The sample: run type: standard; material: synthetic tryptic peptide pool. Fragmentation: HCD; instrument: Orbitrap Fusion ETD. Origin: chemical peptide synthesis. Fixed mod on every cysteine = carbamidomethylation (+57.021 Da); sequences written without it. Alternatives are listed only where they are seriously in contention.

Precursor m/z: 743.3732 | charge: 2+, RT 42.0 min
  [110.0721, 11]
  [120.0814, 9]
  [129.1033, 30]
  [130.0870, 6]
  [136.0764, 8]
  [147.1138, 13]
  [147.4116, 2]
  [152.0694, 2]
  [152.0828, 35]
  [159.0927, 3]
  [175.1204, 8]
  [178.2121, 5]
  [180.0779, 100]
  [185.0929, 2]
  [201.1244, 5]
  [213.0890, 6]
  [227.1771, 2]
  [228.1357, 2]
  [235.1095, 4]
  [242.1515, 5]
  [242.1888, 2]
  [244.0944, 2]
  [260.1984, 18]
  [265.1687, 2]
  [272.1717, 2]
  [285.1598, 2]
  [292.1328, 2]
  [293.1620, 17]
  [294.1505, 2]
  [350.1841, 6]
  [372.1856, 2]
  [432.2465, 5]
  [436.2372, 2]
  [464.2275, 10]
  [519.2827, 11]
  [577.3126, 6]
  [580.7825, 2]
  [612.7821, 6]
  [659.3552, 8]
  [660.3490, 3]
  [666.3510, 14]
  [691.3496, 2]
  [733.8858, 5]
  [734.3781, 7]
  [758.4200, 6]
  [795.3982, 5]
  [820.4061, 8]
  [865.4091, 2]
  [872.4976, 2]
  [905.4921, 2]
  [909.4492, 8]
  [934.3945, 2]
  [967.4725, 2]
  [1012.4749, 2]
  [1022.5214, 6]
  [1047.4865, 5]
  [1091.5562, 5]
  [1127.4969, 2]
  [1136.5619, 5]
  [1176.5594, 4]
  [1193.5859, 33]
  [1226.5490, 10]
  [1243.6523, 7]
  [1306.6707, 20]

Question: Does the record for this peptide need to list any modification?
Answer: Yes. What should be reported: acetylation on the N-terminus.

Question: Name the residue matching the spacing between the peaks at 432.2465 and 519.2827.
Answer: The gap is 87.0362, which matches serine (S), residue mass 87.0320.

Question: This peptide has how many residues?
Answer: 13 residues in total.

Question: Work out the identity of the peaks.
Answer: 147.1138 = y1, 260.1984 = y2, 432.2465 = y4, 519.2827 = y5, 666.3510 = y6, 795.3982 = y7, 1022.5214 = y9, 1136.5619 = y10, 1193.5859 = y11, 1306.6707 = y12, 180.0779 = b1, 293.1620 = b2, 350.1841 = b3, 464.2275 = b4, 577.3126 = b5, 691.3496 = b6, 820.4061 = b7, 967.4725 = b8, 1226.5490 = b11, 129.1033 = y1-18, 130.0870 = y1-17, 242.1888 = y2-18, 1176.5594 = y11-17, 152.0828 = a1, 265.1687 = a2, 436.2372 = a4, 228.1357 = internal NL, 235.1095 = internal FS, 244.0944 = internal NE, 285.1598 = internal IGN, 292.1328 = internal FSG, 110.0721 = H immonium, 120.0814 = F immonium

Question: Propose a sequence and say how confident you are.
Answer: [Acetyl]-HIGNLNEFSGDLK, probability 0.85

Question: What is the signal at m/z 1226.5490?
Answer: m/z 1226.5490: b11, the first 11 residues (HIGNLNEFSGD), charge 1+.